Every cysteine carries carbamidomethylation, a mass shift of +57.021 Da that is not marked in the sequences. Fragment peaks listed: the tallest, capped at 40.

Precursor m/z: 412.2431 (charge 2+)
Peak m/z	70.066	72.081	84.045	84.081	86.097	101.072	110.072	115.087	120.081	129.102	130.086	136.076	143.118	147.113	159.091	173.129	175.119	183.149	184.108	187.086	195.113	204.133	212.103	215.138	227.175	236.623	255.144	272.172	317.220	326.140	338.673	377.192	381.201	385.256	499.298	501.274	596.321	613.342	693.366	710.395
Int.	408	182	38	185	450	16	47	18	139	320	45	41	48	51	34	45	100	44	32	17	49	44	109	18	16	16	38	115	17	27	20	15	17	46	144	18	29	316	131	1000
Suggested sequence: IPNNIPR
P(correct): 99%
Chemical formula: C36H62N12O10
Monoisotopic mass: 822.4712 Da
Precursor mass error: +0.6 ppm
Matched intensity: 67%
Backbone bonds with an ion: 6 of 6
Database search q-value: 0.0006
Order not fixed by the main ion series: none
Identified fragments: y6 at 710.40 | L/I immonium at 86.10 | P immonium at 70.07 | y5 at 613.34 | y4 at 499.30 | y6-NH3 at 693.37 | y2 at 272.17 | internal PN at 212.10 | y1 at 175.12 | y3 at 385.26 | a2 at 183.15 | y2-NH3 at 255.14 | internal PN-CO at 184.11 | y5-NH3 at 596.32

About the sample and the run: The sample analysed here came from Verticillium dahliae JR2. The study tests whether the clock proteins Frq and Frh of the plant pathogenic fungus Verticillium dahliae form a complex, and whether this depends on arginine 806 of Frh. GFP pull-downs from strains expressing Frh-GFP or Frh(R806H)-GFP were compared with a wild-type control carrying free GFP, in three biological replicates. Experimental condition: strain: JR2; material: mycelium; medium: simulated xylem medium; time: 2 days; extract: GFP pull-down eluate. Cleaved with trypsin. The data come from Q Exactive HF. Peaks come from MaxQuant's processed lists, in which most multiply charged fragments are given as 1+.